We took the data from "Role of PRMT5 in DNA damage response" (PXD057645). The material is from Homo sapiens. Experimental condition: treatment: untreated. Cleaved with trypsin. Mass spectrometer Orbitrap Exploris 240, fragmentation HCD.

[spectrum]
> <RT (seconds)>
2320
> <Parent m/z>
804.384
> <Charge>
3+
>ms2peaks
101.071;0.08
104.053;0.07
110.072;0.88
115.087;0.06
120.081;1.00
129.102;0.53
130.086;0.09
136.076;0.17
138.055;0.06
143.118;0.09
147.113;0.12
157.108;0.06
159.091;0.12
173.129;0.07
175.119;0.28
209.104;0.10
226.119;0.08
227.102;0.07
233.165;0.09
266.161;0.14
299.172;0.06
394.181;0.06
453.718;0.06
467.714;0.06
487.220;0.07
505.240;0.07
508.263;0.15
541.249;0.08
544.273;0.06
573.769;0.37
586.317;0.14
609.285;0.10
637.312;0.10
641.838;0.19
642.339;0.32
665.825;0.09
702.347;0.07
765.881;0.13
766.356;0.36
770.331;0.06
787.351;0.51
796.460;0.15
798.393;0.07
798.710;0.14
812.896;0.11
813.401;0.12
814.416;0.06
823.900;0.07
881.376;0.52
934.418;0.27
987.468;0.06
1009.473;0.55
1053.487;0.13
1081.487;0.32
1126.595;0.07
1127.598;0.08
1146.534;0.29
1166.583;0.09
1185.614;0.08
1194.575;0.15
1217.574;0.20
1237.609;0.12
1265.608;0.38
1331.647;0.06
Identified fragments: 101.071 = Q immonium | 104.053 = M immonium | 110.072 = H immonium | 120.081 = F immonium | 157.108 = y1-H2O+ | 159.091 = W immonium | 175.119 = y1+ | 209.104 = int AH | 266.161 = int HK | 394.181 = b6++ | 467.714 = b7++ | 505.240 = y7++ | 508.263 = y3+ | 541.249 = b8++ | 544.273 = b4+ | 573.769 = y8++ | 609.285 = y9++ | 637.312 = y4+ | 665.825 = y10++ | 765.881 = b12++ | 766.356 = y5+ | 770.331 = b6-NH3+ | 787.351 = b6+ | 798.710 = prec-NH3+++ | 812.896 = y12++ | 813.401 = y12++ 13C | 881.376 = y6+ | 934.418 = b7+ | 1009.473 = y7+ | 1053.487 = a8+ | 1081.487 = b8+ | 1146.534 = y8+ | 1166.583 = a9+ | 1194.575 = b9+ | 1217.574 = y9+ | 1237.609 = a10+ | 1265.608 = b10+
Candidates:
- RQQMQDFFLAHKDEEWFR, confident, 99%
Modifications: none
Calculated mass: 2410.1277 Da
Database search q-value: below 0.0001
From protein: Serrate RNA effector molecule homolog (SRRT, Q9BXP5)
Observed mass: 2410.130 Da
Residues whose order the peaks leave open: R1-M4, Q5-D6, W16-F17